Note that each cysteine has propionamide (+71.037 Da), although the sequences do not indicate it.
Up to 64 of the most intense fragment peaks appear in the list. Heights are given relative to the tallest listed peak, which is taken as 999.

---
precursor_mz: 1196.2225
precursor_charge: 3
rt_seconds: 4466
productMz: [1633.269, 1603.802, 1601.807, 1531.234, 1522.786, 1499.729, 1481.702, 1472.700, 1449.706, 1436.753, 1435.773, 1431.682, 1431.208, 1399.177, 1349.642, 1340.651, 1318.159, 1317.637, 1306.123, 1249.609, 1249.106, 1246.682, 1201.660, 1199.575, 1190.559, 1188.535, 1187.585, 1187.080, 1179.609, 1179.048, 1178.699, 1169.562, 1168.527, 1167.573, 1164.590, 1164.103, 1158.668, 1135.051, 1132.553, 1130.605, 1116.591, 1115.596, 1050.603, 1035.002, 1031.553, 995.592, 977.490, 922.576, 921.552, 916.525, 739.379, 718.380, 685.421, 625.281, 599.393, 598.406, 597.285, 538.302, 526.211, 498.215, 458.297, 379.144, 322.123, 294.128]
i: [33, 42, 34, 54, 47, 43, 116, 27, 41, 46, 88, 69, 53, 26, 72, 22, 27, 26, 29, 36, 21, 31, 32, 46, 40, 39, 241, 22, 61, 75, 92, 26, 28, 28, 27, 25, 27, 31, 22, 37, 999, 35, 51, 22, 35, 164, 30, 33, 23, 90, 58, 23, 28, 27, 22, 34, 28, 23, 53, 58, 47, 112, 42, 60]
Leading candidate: CFGFVTYSNVEEADAAM[Oxidation]AASPHAVDGNTVELKR (prob. 0.99)
Modified residues: oxidation on M17
Formula: C154H236N42O53S2
Monoisotopic mass: 3585.6504 Da
Error: -1.3 ppm
Matched intensity: 35%
Bond coverage: 17 of 32
Protein match: Heterogeneous nuclear ribonucleoprotein A0 (HNRNPA0, Q13151)
Location: 49-81
Taxon: Homo sapiens
Fragment matches: {"a2": 294.128, "b2": 322.123, "b3": 379.144, "a4": 498.215, "b4": 526.211, "a5": 597.285, "b5": 625.281, "y13^2": 718.380, "y8": 916.525, "y19^2": 977.490, "y9": 1031.553, "y20^2": 1035.002, "y10": 1130.605, "y22^2": 1135.051, "y23-CH4SO^2": 1167.573, "precursor-NH3^3": 1190.559, "y23^2": 1199.575, "y11": 1201.660, "y24^2": 1249.106, "y24^2+i": 1249.609, "y25^2": 1306.123, "y26-CH4SO^2": 1317.637, "y26-H2O^2": 1340.651, "y26^2": 1349.642, "y13": 1435.773, "y28-CH4SO^2": 1449.706, "y28-H2O^2": 1472.700, "y28^2": 1481.702, "y14": 1522.786, "y29^2": 1531.234, "y31^2": 1633.269}

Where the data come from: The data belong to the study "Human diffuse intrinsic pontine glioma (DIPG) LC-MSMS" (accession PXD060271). The sample originates from Homo sapiens. Proteins were cut into peptides with trypsin. Instrument: Q Exactive HF (fragmentation by HCD).